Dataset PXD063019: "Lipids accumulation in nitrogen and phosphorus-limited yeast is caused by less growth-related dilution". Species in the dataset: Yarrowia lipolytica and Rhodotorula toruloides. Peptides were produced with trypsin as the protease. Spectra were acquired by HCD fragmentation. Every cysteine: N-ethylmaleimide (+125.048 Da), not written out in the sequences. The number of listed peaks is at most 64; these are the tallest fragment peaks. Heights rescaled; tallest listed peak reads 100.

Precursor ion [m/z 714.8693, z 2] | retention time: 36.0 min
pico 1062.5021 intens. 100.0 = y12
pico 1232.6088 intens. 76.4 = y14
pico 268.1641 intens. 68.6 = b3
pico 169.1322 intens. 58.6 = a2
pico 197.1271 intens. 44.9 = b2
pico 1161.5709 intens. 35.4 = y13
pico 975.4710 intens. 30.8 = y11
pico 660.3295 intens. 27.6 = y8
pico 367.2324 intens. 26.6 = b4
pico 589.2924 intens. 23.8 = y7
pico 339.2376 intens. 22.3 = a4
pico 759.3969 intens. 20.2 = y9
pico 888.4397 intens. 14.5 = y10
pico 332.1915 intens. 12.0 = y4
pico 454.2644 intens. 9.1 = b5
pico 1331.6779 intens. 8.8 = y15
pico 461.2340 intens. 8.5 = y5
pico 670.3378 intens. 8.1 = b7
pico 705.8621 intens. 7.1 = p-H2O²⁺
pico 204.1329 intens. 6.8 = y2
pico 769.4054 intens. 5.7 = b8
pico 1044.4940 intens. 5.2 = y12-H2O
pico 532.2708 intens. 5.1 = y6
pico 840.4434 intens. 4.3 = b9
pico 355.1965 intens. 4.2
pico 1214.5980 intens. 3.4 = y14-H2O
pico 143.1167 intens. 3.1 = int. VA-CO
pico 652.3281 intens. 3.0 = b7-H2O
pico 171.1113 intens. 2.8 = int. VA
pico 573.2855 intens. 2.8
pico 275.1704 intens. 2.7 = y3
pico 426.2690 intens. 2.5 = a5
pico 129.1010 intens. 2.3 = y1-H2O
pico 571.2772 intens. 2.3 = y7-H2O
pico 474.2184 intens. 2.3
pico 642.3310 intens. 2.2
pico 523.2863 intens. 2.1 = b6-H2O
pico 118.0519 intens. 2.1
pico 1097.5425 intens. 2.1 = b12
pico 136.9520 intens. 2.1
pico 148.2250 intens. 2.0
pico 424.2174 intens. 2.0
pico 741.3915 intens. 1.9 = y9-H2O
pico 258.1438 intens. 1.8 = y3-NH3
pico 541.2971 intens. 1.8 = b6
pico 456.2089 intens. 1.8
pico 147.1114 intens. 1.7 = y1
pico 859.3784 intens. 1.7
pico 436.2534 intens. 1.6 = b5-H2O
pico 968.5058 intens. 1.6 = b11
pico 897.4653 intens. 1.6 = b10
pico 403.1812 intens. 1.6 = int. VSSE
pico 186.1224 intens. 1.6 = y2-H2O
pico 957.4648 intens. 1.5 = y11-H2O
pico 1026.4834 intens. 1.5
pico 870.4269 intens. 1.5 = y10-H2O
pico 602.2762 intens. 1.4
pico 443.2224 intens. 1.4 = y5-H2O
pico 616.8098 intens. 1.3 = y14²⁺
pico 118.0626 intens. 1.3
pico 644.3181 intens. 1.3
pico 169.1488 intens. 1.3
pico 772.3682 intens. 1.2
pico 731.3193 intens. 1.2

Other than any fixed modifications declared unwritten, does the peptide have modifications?
Negative.

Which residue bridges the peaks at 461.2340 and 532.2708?
The two peaks differ by 71.0368; this matches alanine (A), residue mass 71.0371.

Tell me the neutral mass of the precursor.
1427.724 Da; that is (m/z − 1.00728) times 2.

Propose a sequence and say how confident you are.
#1 PVAVSSEVAGAEGAGK 99%